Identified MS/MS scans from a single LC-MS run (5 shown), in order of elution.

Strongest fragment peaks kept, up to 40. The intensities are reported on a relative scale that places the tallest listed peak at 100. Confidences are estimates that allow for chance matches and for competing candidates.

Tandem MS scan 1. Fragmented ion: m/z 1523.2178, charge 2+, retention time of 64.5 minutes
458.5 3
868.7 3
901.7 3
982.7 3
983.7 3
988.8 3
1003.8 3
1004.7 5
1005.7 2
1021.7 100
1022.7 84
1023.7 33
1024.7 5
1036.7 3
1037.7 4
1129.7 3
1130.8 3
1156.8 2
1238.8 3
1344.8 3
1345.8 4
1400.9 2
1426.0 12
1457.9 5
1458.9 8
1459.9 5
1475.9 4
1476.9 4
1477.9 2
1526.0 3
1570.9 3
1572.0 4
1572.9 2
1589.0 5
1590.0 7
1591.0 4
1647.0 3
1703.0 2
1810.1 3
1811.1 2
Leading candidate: [TMT6plex]-LDWSHNFTNMLGYTDPQFTELMR
Probability correct: 90%
Peak identities: y8 1021.7, y11 1400.9, b2 458.5, b5 868.7, b6 982.7, b7 1129.7, b9 1344.8, b10 1475.9, b11 1589.0, y8-H2O 1003.8, y8-NH3 1004.7, b10-NH3 1458.9, b11-NH3 1572.0, b6 iso1 983.7, y8-NH3 iso1 1005.7, b7 iso1 1130.8, b10-NH3 iso1 1459.9, b10 iso1 1476.9, b11-NH3 iso1 1572.9

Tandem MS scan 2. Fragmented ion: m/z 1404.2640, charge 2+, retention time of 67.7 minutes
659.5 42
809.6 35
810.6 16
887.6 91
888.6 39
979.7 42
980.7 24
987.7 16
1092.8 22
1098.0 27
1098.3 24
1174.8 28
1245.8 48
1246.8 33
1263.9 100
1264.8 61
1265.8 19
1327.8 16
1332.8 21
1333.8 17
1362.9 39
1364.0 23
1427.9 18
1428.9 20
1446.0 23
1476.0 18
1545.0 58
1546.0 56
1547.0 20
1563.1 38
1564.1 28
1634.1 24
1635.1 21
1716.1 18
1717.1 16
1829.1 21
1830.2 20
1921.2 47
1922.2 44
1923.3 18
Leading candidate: [TMT6plex]-GLGSDLDSSLASLVGNLGISGTTSK[TMT6plex]
Probability correct: 90%
Peak identities: y6 809.6, y8 979.7, y9 1092.8, y11 1263.9, y12 1362.9, y13 1476.0, y14 1563.1, y15 1634.1, y18 1921.2, b5 659.5, b7 887.6, b10 1174.8, b11 1245.8, b12 1332.8, b13 1446.0, b14 1545.0, b16 1716.1, b17 1829.1, b13-H2O 1427.9, y6 iso1 810.6, b7 iso1 888.6, y8 iso1 980.7, b11 iso1 1246.8, y11 iso1 1264.8, b12 iso1 1333.8, y12 iso1 1364.0, b14 iso1 1546.0, y14 iso1 1564.1, y15 iso1 1635.1, b16 iso1 1717.1, b17 iso1 1830.2, y18 iso1 1922.2

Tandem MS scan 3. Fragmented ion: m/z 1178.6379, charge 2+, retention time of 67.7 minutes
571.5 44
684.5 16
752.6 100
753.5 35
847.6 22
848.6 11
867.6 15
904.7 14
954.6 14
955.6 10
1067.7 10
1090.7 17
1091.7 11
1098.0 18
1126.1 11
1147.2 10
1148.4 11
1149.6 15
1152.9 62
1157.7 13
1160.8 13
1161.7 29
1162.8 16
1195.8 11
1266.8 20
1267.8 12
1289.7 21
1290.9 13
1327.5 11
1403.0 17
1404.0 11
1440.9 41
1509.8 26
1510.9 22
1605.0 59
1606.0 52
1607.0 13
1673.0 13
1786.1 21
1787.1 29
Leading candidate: [TMT6plex]-LLDLYGWAQLSDTYVTLR
Probability correct: 99%
Peak identities: y6 752.6, y7 867.6, y8 954.6, y9 1067.7, y10 1195.8, y11 1266.8, y13 1509.8, y14 1673.0, y15 1786.1, b3 571.5, b4 684.5, b5 847.6, b6 904.7, b7 1090.7, b8 1161.7, b9 1289.7, b10 1403.0, b12 1605.0, y6 iso1 753.5, b5 iso1 848.6, y8 iso1 955.6, b7 iso1 1091.7, b8 iso1 1162.8, y11 iso1 1267.8, b9 iso1 1290.9, b10 iso1 1404.0, y13 iso1 1510.9, b12 iso1 1606.0, y15 iso1 1787.1

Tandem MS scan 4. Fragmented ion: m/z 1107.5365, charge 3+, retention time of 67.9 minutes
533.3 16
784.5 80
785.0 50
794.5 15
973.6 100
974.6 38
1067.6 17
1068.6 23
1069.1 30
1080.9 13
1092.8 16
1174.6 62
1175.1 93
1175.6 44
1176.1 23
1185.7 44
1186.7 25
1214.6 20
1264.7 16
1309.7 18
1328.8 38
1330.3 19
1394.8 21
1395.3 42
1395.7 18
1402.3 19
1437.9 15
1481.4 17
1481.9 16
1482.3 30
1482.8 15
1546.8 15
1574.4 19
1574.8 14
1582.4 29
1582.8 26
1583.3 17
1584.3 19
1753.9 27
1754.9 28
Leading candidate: [TMT6plex]-EC[Carbamidomethyl]FGAC[Carbamidomethyl]LFTC[Carbamidomethyl]YDLLRPDVVLETAWR
Probability correct: 90%
Peak identities: y4 533.3, y8 973.6, y10 1185.7, y13++ 784.5, y24++ 1481.9, b5 794.5, b7 1067.6, b8 1214.6, b12 1753.9, b15++ 1068.6, b17++ 1174.6, b20++ 1330.3, b21++ 1394.8, y12-NH3 1437.9, y8 iso1 974.6, y10 iso1 1186.7, b12 iso1 1754.9

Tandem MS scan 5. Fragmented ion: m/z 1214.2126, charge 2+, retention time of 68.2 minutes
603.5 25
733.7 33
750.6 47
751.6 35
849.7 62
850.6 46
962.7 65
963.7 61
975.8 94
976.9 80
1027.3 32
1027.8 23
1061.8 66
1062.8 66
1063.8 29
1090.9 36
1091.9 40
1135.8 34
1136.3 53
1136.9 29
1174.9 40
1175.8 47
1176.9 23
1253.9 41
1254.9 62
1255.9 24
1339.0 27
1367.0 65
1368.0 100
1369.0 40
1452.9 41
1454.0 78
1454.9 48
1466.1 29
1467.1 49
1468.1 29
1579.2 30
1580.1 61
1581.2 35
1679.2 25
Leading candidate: [TMT6plex]-GMGGAFVLVLYDEIK[TMT6plex]K[TMT6plex]
Probability correct: 99%
Peak identities: y2 733.7, y4 975.8, y5 1090.9, y6 1253.9, y7 1367.0, y8 1466.1, y9 1579.2, b5 603.5, b6 750.6, b7 849.7, b8 962.7, b9 1061.8, b10 1174.9, b12 1452.9

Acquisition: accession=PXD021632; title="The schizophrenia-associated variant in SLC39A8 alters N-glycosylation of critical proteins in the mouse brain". Species sampled: Mus musculus. Cortex lysed in SDS, S-trap tryptic digestion, N-glycopeptide enrichment by HILIC and multi-lectin (ConA, WGA, RCA120), PNGase F deglycosylation, TMT 10-plex labelling, high-pH fractionation into 15 fractions, Orbitrap Fusion Lumos LC-MS/MS. Sample conditions: material: cerebral cortex; time: adult; extract: N-glycopeptides (HILIC and multi-lectin enrichment, PNGase F deglycosylated); fraction: 14. Digestion protease: trypsin. Acquisition details: instrument Orbitrap Fusion Lumos, fragmentation CID. MS2 resolution: low (0.5 m/z tolerance).